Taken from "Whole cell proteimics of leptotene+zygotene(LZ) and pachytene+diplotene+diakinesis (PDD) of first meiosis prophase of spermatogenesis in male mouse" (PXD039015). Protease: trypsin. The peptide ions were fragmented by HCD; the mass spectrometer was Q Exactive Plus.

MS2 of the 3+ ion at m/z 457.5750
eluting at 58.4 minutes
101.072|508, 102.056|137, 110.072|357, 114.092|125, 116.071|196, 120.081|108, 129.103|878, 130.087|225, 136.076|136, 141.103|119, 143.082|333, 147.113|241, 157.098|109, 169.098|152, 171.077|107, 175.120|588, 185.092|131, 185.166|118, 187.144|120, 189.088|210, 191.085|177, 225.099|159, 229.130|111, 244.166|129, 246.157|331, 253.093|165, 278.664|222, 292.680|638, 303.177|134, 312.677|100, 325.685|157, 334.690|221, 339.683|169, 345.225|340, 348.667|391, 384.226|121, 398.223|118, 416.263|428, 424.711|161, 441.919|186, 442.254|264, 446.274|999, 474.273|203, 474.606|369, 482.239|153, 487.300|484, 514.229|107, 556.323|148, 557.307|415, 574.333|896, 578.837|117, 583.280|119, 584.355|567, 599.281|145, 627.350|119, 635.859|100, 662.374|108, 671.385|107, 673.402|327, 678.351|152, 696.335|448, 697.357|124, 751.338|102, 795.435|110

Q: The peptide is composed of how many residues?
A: The peptide is 13 residues long.

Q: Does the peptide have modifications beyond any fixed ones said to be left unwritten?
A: No, none.

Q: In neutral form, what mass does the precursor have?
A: The value is 1369.703 Da, the product of (m/z − 1.00728) and 3.

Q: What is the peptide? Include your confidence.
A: TTSHSVSSPALQR (very high, 99%)

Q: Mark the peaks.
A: 101.072 immonium Q, 110.072 immonium H, 175.120 y1, 185.092 b2-H2O, 292.680 y5^2+, 303.177 y2, 416.263 y3, 487.300 y4, 514.229 b5, 584.355 y5, 671.385 y6
Probable co-eluting peptide: TKDHTLVQTVAR [z=3] - 246.157 y2, 345.225 y3, 446.274 y4, 482.239 b4, 574.333 y5, 673.402 y6, 795.435 b7